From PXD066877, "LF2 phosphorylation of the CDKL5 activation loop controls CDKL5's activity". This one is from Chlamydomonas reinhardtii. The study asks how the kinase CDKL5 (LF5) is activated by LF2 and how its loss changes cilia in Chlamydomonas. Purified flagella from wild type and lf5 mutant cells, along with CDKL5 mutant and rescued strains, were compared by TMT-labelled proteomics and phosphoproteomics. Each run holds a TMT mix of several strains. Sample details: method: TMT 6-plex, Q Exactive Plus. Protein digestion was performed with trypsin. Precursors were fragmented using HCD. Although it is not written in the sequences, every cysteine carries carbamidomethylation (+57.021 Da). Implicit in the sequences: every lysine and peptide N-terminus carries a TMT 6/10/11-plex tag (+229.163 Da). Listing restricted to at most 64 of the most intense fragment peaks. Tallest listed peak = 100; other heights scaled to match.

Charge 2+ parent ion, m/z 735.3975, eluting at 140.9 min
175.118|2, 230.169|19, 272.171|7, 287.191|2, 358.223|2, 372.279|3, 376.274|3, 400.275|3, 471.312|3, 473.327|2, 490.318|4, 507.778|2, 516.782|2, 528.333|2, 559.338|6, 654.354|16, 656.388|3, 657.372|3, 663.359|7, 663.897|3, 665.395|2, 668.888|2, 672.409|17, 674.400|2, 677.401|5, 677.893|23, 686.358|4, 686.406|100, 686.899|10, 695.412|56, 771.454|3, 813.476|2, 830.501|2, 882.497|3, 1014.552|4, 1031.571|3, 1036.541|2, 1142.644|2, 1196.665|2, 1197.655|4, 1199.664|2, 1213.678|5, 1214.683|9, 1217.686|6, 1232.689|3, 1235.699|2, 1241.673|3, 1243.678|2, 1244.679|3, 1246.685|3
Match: GLAGERS[+79.9663]NK (0.99)
Theoretical neutral mass: 1468.7805 Da; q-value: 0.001; Organism: Chlamydomonas reinhardtii; Observed mass: 1468.780 Da
Fragment annotation: 376.274 -> y1 +K, 490.318 -> y2 +N, 287.191 -> b1 +G, 400.275 -> b2 +L, 471.312 -> b3 +A, 528.333 -> b4 +G, 657.372 -> b5 +E, 813.476 -> b6 +R, 559.338 -> y3-98, 358.223 -> y4-98(2+), 882.497 -> b7-98, 372.279 -> a2, 686.406 -> p-98(2+), 230.169 -> intact tag